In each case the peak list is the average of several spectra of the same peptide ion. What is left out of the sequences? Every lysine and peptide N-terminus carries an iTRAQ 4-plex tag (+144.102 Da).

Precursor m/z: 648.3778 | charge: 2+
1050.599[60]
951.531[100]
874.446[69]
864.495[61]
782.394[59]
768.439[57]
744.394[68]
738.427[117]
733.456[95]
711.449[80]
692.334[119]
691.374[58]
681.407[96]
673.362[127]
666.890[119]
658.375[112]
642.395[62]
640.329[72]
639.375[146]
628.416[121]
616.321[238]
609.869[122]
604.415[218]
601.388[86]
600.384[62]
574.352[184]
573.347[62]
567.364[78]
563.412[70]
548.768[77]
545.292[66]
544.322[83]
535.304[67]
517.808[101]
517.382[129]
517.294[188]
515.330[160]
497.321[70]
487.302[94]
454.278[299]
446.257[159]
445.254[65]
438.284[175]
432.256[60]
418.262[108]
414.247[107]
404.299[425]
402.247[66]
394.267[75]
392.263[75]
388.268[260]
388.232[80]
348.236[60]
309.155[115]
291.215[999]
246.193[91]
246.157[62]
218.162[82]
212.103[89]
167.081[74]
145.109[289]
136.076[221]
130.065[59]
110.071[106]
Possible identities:
1) TVSMESLLK | 99%
PTMs: only the fixed ones
Calculated monoisotopic mass: 1294.7410 Da
Peak assignments:
- 291.215: y1
- 404.299: y2
- 517.382: y3
- 604.415: y4
- 733.456: y5
- 864.495: y6
- 951.531: y7
- 1050.599: y8
- 246.157: b1
- 432.256: b3
- 692.334: b5
- 517.294: y8-NH3++
- 414.247: b3-H2O
- 545.292: b4-H2O
- 874.446: b7-H2O
- 218.162: a1
- 639.375: p-H2O++
- 145.109: whole tag

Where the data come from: The analysed material came from Plasmodium falciparum. Which fragmentation method? HCD.